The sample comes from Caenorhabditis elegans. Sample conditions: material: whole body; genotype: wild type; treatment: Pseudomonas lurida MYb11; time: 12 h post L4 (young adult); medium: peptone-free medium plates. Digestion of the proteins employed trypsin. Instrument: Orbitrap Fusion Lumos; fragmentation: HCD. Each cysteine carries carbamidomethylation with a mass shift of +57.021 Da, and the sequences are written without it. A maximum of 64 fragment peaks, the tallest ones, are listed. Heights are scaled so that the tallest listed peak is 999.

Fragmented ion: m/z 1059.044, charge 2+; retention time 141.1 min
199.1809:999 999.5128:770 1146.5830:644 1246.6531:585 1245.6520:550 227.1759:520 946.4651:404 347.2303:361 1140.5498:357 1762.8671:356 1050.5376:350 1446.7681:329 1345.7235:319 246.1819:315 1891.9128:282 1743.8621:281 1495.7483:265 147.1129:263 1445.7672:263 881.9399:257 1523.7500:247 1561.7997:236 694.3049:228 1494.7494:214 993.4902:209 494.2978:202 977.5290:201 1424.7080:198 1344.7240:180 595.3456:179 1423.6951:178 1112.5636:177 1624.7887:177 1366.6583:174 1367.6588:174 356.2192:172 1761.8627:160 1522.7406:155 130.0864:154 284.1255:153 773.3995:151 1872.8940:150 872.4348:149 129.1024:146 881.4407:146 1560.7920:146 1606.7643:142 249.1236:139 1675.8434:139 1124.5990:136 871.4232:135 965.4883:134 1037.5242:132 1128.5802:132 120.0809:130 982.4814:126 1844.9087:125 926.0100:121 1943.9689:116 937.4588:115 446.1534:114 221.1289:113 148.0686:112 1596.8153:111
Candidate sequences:
1. LIESNDTVVFPEGVTFTVK with a sodium ion in place of a proton (+21.982 Da); the site is not settled, probable
Fragment annotation: {"147.1129": "y1+", "246.1819": "y2+", "347.2303": "y3+", "494.2978": "y4+", "595.3456": "y5+", "999.5128": "y9+", "1146.5830": "y10+", "1245.6520": "y11+", "1344.7240": "y12+", "1445.7672": "y13+", "1560.7920": "y14+", "1761.8627": "y16+", "881.4407": "y16++", "227.1759": "b2+", "356.2192": "b3+", "872.4348": "b8+", "1366.6583": "b12+", "1522.7406": "b14+", "129.1024": "y1-H2O+", "130.0864": "y1-NH3+", "982.4814": "y9-NH3+", "1128.5802": "y10-H2O+", "1743.8621": "y16-H2O+", "1872.8940": "y17-H2O+", "993.4902": "y18-H2O++", "1606.7643": "b15-NH3+", "199.1809": "a2+", "1494.7494": "a14+", "1050.5376": "prec-NH3++", "221.1289": "internal-TF-CO", "249.1236": "internal-TF", "446.1534": "internal-ESND", "120.0809": "imm. F", "881.9399": "y16++ isotope", "1246.6531": "y11+ isotope", "1367.6588": "b12+ isotope", "1446.7681": "y13+ isotope", "1495.7483": "a14+ isotope", "1523.7500": "b14+ isotope", "1561.7997": "y14+ isotope"}